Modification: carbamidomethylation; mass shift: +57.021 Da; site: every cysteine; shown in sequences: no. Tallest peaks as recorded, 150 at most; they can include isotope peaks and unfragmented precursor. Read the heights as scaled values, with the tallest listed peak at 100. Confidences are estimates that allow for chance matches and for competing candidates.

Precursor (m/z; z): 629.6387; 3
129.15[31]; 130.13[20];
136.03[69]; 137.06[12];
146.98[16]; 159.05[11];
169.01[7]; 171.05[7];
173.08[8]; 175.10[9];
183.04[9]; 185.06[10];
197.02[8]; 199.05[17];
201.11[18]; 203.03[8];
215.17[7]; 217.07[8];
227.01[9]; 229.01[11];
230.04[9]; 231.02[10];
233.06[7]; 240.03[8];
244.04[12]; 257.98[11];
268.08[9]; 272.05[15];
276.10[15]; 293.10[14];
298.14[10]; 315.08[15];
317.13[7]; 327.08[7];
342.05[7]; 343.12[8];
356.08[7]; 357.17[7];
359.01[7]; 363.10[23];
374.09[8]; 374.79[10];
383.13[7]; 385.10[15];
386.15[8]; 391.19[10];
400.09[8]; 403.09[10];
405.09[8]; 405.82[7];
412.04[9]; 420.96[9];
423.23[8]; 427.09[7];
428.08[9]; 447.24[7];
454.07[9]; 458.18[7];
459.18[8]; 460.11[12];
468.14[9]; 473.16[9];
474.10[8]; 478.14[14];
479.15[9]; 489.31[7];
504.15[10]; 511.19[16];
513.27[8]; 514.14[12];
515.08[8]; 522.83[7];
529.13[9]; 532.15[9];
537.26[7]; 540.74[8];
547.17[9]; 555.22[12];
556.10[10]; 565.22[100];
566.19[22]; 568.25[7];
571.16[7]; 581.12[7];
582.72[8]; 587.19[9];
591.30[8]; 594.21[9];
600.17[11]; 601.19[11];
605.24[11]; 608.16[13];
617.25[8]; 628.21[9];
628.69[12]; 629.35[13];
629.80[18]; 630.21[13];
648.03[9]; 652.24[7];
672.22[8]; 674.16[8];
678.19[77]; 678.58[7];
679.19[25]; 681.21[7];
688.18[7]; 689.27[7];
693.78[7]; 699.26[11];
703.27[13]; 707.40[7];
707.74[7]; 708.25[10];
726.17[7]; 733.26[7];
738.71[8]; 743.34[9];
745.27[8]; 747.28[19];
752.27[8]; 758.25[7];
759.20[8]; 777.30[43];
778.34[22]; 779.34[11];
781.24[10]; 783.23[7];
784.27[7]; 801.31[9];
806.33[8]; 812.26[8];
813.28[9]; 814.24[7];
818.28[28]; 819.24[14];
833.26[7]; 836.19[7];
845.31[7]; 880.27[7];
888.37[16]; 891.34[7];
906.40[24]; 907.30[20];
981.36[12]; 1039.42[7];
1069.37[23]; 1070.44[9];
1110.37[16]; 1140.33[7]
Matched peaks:
146.98 y1 +K
363.10 y3 +SE
478.14 y4 +D
565.22 y5 +S
678.19 y6 +L
777.30 y7 +V
906.40 y8 +E
1069.37 y9 +Y
405.09 b3 +FKE
203.03 b3^2
504.15 b4 +V
747.28 b6 +NE
374.09 b6^2
818.28 b7 +A
981.36 b8 +Y
1110.37 b9 +E
605.24 b10^2 +V
129.15 y1-H2O
460.11 y4-H2O
801.31 b7-NH3
276.10 y2 or b2
136.03 immonium Y
566.19 y5 isotope
778.34 y7 isotope
819.24 b7 isotope
1070.44 y9 isotope
First choice: FKEVNEAYEVLSDSEK
Estimated confidence: 99%
PTMs: none
Molecular formula: C83H127N19O31
Calculated monoisotopic mass: 1885.8945 Da
Explained intensity: 36%
Bonds covered: 11 of 15
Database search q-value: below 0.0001
Source protein: Heat shock protein DnaJ-like (Tery_4397, Q10WI9)
Species: Trichodesmium erythraeum
Neutral mass: 1885.894 Da
Residues whose order the peaks leave open: F1-E3, N5-E6, S14-E15

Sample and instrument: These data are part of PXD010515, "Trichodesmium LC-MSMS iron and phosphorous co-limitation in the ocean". Organism: Trichodesmium erythraeum IMS101. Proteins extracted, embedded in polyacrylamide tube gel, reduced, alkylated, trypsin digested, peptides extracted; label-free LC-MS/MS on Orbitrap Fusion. Recorded for this sample: strain: IMS101. Enzymatic digestion was performed using trypsin. Source instrument: Orbitrap Fusion. MS2 resolution: low (0.5 m/z tolerance).